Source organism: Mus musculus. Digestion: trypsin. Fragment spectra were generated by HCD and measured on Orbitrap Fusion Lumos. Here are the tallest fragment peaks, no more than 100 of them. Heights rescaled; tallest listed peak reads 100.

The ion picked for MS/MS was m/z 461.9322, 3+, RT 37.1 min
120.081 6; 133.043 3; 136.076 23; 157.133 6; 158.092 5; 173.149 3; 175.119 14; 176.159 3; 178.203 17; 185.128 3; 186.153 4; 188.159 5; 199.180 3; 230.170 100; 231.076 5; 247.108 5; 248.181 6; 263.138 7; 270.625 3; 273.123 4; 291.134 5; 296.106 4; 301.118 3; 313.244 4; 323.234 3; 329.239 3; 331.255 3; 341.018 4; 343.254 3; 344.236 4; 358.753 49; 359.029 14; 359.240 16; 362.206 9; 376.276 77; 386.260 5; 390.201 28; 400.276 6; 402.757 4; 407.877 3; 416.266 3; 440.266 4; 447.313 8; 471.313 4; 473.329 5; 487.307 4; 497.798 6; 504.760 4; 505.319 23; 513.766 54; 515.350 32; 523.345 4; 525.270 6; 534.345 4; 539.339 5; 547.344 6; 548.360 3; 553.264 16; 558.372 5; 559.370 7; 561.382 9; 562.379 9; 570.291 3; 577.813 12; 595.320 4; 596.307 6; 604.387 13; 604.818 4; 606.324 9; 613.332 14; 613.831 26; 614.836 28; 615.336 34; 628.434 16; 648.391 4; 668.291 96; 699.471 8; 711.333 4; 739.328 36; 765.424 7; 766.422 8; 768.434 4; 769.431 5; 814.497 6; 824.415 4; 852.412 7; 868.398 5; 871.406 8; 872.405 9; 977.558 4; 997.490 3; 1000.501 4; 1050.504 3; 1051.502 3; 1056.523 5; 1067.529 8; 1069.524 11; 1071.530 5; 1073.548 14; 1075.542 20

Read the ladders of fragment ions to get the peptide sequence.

Neutral mass 1382.775 Da (precursor m/z 461.9322, 3+).

b series read N-terminus first; origin at a proton (1.007):
b1 390.201: +389.194 = C(+57.02) with the terminal +229.16
b2 553.264: +163.063 = Y
b3 668.291: +115.027 = D
b4 739.328: +71.037 = A
b5 852.412: +113.084 = L/I
What is left from the last b ion to MH+ less water: 513.36 = a gap that may be K(+229.16) + R (this step gives no order)

Partial sequence: (tmt)-C(cam)YDAL[gap 513.36]. Each L may be isoleucine.

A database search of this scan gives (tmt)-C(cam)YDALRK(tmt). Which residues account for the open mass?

- RK(tmt): calculated 513.359, observed 513.36
Its calculated mass is 1382.775 Da, and the precursor gives 1382.775.

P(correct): 0.99
What each peak is: 133.043 is imm C(cam), 136.076 is imm Y, 230.170 is cleaved tag, 323.234 is y3^2+, 358.753 is y4^2+, 362.206 is a1, 376.276 is y1, 390.201 is b1, 416.266 is y5^2+, 497.798 is y6^2+, 504.760 is b6^2+, 515.350 is y2-NH3, 525.270 is a2, 553.264 is b2, 628.434 is y3-NH3, 668.291 is b3, 699.471 is y4-NH3, 711.333 is a4, 739.328 is b4, 814.497 is y5-NH3, 824.415 is a5, 852.412 is b5, 977.558 is y6-NH3